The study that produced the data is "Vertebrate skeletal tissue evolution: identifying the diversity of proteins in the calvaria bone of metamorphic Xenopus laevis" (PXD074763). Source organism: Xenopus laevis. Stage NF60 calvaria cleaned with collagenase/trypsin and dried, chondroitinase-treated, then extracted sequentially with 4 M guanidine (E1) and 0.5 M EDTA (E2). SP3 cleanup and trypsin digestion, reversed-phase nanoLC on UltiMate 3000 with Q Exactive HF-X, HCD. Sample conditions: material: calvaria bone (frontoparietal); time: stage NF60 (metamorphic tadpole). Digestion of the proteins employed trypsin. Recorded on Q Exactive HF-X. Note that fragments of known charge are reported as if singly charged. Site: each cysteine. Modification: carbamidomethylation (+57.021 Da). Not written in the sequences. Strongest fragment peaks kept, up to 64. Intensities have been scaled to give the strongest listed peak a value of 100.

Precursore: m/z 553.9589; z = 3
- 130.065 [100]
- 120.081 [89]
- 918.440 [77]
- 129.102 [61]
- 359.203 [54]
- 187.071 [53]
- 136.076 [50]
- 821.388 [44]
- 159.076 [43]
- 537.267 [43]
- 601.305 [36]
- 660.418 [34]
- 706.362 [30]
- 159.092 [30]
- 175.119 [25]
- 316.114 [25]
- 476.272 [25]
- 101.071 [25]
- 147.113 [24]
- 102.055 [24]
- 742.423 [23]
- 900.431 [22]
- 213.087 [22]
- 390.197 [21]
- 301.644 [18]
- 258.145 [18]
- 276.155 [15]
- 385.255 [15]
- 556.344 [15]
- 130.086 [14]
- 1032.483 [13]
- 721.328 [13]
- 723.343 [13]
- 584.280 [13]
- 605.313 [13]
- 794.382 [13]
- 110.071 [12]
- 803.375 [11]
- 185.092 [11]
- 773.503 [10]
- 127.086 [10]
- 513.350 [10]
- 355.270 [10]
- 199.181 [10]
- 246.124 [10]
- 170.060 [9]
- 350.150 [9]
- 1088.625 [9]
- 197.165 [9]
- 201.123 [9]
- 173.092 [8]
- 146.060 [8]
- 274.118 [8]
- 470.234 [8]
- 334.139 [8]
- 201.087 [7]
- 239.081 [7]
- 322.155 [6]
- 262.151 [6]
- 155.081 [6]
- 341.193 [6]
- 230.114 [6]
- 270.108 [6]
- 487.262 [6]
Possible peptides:
  KLLSWGGPDTESLEK (99%)
PTMs: none
Elemental formula: C74H118N18O25
Calculated monoisotopic mass: 1658.8516 Da
Matched intensity: 33%
Cleavages seen: 9 of 14
Measured neutral mass: 1658.855 Da
Order not shown by the fragments: K1-L3, S4-W5, S12-L13
Fragment annotation:
m/z 147.113: y_1
m/z 276.155: y_2
m/z 476.272: y_4
m/z 605.313: y_5
m/z 706.362: y_6
m/z 821.388: y_7
m/z 918.440: y_8
m/z 1032.483: y_10
m/z 355.270: b_3
m/z 742.423: b_7
m/z 129.102: y_1-H2O
m/z 130.086: y_1-NH3
m/z 258.145: y_2-H2O
m/z 803.375: y_7-H2O
m/z 900.431: y_8-H2O
m/z 270.108: internal GPD
m/z 102.055: immonium E
m/z 159.092: immonium W